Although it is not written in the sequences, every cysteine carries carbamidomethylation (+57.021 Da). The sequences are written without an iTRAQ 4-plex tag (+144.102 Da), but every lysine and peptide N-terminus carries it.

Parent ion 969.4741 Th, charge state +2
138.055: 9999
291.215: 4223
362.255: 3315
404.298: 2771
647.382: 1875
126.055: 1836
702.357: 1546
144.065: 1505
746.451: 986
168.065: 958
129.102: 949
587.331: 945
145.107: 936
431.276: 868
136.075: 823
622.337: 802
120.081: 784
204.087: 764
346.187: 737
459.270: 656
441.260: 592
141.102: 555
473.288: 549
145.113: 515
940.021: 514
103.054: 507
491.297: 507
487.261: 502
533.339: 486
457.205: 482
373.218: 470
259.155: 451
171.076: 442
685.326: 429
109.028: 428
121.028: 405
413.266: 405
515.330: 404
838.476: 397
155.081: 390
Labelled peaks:
291.22: y1 +K
362.26: y2 +A
491.30: y3 +E
622.34: y4 +M
259.16: b1 +N
346.19: b2 +S
459.27: b3 +L
587.33: b4 +Q
702.36: b5 +D
473.29: y3-H2O
441.26: b3-H2O
685.33: b5-NH3
431.28: a3
First choice: NSLQDQLDEEMEAK (near certain)
Mods: only the fixed ones
Chemical formula: C74[13C]6H132N20[15N]2O31S
Calculated monoisotopic mass: 1936.9292 Da
Mass error: +2.3 ppm
Matched intensity: 33%
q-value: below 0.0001
Source protein: Myosin-11 (MYH11, P35749)
Residues: 1346-1359
Protein's organism: Homo sapiens
Observed mass: 1936.934 Da
Stretches of unproven order: Q6-E10

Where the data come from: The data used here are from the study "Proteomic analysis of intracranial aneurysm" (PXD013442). The biological material was derived from Homo sapiens. Experimental condition: material: brain vessel tissue; groups in itraq mix: control and three intracranial aneurysm subgroups (pooled). Digestion enzyme: trypsin. The mass spectrometer used was LTQ Orbitrap, with HCD as the fragmentation method.